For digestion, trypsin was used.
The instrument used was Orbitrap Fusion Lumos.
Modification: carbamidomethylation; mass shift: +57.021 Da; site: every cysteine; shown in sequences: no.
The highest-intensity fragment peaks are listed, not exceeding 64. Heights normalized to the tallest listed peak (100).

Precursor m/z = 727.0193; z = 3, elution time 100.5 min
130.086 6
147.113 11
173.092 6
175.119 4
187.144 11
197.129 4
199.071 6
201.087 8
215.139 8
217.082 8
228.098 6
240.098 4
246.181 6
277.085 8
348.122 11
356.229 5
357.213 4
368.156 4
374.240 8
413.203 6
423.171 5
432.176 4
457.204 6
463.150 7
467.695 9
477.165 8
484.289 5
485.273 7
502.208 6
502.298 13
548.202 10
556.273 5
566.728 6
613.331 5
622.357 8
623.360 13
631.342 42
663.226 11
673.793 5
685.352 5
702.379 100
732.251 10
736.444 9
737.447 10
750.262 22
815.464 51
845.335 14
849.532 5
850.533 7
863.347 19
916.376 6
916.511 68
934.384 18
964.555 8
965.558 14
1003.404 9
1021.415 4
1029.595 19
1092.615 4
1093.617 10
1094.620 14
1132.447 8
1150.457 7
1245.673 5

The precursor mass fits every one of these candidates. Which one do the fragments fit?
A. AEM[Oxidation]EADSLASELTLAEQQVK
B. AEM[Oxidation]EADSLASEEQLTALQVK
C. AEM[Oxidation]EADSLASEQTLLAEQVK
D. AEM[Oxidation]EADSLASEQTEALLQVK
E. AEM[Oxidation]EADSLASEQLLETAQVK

Best fit: A

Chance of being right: 99%
Fragment ions:
- y1, 147.113
- y2, 246.181
- y3, 374.240
- y4, 502.298
- y5, 631.342
- y6, 702.379
- y7, 815.464
- y8, 916.511
- y9, 1029.595
- y11, 1245.673
- b2, 201.087
- b3, 348.122
- b4, 477.165
- b5, 548.202
- b6, 663.226
- b7, 750.262
- b8, 863.347
- b9, 934.384
- b10, 1021.415
- b11, 1150.457
- y1-NH3, 130.086
- y3-H2O, 356.229
- y3-NH3, 357.213
- y4-H2O, 484.289
- y4-NH3, 485.273
- y5-H2O, 613.331
- y6-NH3, 685.352
- b7-H2O, 732.251
- b8-H2O, 845.335
- b9-H2O, 916.376
- b10-H2O, 1003.404
- b11-H2O, 1132.447
- a2, 173.092
- int. LT-CO, 187.144
- int. LT-H2O, 197.129
- int. SE-H2O, 199.071
- int. LT, 215.139
- int. SE, 217.082
- int. EM[Oxidation], 277.085
- int. AEQQ, 457.204
- int. M[Oxidation]EAD, 463.150